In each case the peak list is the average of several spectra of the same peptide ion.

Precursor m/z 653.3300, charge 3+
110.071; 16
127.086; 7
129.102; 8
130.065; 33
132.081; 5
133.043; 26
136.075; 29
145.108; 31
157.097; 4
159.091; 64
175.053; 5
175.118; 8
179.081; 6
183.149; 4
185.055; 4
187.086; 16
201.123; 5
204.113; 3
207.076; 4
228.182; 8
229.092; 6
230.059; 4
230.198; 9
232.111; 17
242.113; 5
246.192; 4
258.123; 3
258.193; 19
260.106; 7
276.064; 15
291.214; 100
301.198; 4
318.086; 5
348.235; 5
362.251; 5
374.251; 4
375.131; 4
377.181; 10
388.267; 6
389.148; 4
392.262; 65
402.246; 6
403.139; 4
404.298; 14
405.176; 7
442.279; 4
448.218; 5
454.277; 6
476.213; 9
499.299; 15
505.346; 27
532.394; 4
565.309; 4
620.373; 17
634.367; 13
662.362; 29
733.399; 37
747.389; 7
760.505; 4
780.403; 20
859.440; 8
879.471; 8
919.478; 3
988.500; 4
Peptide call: [+144.1021]-LPSGYAWC[+57.0215]VC[+57.0215]DITK[+144.1021] - confident, 99%
Elemental formula: C82[13C]6H136N20[15N]2O24S2 | Protein match: Glycylpeptide N-tetradecanoyltransferase (NMT, Q8ILW6) | Position in protein: 67-80 | Stretches of unproven order: P2-S3
Peak labels: 291.214 y1+ +K[+144.1021], 392.262 y2+ +T, 505.346 y3+ +I, 620.373 y4+ +D, 780.403 y5+ +C[+57.0215], 879.471 y6+ +V, 258.193 b1+ +[+144.1021]-L, 442.279 b3+ +PS, 499.299 b4+ +G, 662.362 b5+ +Y, 733.399 b6+ +A, 919.478 b7+ +W, 374.251 y2-H2O+, 230.198 a1+, 634.367 a5+, 232.111 internal C[+57.0215]V-CO, 242.113 internal PSG, 258.123 internal AW, 260.106 internal C[+57.0215]V, 276.064 internal C[+57.0215]D, 375.131 internal VC[+57.0215]D, 389.148 internal C[+57.0215]DI, 405.176 internal PSGY, 476.213 internal PSGYA, 133.043 C(cam) immonium, 136.075 Y immonium, 159.091 W immonium, 145.108 intact tag

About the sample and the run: The sample was prepared from Plasmodium falciparum. Ions fragmented via HCD.